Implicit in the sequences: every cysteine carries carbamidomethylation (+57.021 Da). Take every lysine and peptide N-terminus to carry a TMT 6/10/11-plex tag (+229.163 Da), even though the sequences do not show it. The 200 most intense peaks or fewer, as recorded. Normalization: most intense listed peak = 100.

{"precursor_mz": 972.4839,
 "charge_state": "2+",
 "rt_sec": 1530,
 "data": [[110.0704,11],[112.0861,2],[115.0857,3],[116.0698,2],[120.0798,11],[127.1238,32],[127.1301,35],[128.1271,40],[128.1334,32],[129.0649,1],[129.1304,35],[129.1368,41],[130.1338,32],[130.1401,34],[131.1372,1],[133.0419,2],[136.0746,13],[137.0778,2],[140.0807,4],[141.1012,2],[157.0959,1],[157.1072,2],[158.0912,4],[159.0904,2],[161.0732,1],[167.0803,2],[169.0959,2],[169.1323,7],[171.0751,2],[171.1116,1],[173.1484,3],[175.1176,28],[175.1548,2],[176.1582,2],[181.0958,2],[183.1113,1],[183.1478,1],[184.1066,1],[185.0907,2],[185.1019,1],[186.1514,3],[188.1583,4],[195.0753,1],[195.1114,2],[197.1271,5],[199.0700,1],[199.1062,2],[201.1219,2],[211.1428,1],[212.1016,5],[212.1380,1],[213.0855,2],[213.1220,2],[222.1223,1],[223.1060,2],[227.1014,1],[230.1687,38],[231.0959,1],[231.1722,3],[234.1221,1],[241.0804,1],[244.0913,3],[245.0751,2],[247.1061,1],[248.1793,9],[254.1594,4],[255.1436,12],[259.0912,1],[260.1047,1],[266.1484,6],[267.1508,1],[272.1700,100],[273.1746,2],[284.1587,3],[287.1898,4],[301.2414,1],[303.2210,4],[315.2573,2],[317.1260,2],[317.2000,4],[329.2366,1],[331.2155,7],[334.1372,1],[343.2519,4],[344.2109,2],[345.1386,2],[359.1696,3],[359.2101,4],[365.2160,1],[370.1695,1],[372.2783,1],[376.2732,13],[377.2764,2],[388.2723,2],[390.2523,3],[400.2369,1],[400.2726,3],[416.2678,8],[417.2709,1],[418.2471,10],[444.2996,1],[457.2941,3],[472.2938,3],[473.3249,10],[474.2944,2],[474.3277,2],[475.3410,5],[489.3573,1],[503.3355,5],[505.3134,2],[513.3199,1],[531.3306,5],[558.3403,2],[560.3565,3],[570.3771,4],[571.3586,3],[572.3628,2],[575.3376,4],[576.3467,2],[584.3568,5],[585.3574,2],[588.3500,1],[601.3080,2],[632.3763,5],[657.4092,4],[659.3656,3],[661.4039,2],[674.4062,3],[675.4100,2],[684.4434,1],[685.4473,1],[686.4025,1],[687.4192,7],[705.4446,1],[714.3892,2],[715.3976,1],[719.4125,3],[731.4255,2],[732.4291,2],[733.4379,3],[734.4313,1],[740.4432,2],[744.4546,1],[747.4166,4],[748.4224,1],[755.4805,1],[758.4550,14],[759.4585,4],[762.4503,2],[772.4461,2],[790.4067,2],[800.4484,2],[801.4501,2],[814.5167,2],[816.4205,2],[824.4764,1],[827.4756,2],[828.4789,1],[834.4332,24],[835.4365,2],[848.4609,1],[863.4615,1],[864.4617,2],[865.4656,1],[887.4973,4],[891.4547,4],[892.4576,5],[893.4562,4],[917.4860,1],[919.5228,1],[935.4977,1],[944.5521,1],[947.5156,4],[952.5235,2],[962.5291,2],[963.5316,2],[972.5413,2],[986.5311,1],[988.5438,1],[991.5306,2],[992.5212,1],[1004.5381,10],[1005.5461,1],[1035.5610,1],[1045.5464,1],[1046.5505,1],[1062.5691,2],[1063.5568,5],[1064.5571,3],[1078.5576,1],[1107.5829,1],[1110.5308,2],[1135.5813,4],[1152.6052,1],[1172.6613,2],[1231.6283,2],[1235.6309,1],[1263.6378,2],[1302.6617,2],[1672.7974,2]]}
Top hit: TSITSDIGMQFFDPR
Confidence in the match: very high
Mods: only the fixed ones | Calculated mass: 1942.9662 Da | Matched intensity: 61% | Order not fixed by the main ion series: F11-D13
Ions assigned:
112.0861 → Imm-R-NH3
120.0798 → Imm-F
127.1238 → tag reporter
127.1301 → tag reporter
128.1271 → tag reporter
128.1334 → tag reporter
129.1304 → tag reporter
129.1368 → tag reporter
130.1338 → tag reporter
130.1401 → tag reporter
131.1372 → tag reporter
157.1072 → y1-H2O+
158.0912 → y1-NH3+
171.1116 → internal IG
175.1176 → y1+
183.1113 → internal SI-H2O
185.0907 → internal DP-CO
201.1219 → internal SI
213.0855 → internal DP
230.1687 → intact tag
231.1722 → intact tag iso1
254.1594 → y2-H2O+
255.1436 → y2-NH3+
260.1047 → internal MQ
272.1700 → y2+
273.1746 → y2+ iso1
303.2210 → a1+
317.1260 → internal GMQ
331.2155 → b1+
370.1695 → y3-NH3+
390.2523 → a2+
400.2369 → b2-H2O+
418.2471 → b2+
503.3355 → a3+
513.3199 → b3-H2O+
531.3306 → b3+
632.3763 → b4+
719.4125 → b5+
816.4205 → b6-H2O+
834.4332 → b6+
835.4365 → b6+ iso1
919.5228 → a7+
947.5156 → b7+
986.5311 → b8-H2O+
1004.5381 → b8+
1005.5461 → b8+ iso1
1107.5829 → a9+
1110.5308 → y9+
1135.5813 → b9+
1263.6378 → b10+
1672.7974 → b13+

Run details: Protease: trypsin. The peptide ions were fragmented by HCD.